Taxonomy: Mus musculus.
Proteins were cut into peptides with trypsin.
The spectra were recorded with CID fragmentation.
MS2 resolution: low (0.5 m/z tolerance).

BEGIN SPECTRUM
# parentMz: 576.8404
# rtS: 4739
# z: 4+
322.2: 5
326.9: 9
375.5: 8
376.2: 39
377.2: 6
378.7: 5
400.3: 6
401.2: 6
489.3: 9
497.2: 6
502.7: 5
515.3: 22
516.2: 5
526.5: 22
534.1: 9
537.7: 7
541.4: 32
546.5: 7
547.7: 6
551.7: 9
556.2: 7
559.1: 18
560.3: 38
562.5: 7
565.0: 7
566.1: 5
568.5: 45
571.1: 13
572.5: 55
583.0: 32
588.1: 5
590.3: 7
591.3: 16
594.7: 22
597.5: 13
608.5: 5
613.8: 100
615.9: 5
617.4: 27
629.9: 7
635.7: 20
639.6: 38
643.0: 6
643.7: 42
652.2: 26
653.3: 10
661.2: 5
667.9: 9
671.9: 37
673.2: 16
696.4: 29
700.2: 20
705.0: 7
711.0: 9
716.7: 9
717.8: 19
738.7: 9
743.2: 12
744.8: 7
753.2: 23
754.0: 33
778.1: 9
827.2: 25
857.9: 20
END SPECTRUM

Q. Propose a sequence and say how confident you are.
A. (tmt)-K(tmt)YPGFLLNNFHNLLR
Probability correct: 99%

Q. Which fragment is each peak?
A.
  515.3 y4
  652.2 y5
  326.9 y5++
  571.1 y9++
  778.1 y13++
  376.2 b2++
  526.5 b5++
  583.0 b6++
  639.6 b7++
  696.4 b8++
  827.2 b10++
  711.0 b14+++
  572.5 parent-H2O++++
  516.2 y4 iso1
  653.3 y5 iso1

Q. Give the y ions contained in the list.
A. y4, y5, y9 and y13.

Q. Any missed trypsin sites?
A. The sequence shows 1: after K1.

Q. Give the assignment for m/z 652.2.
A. m/z 652.2 is labelled y5, which refers to the last 5 residues (HNLLR), charge 1+.

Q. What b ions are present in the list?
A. b2, b5, b6, b7, b8, b10 and b14.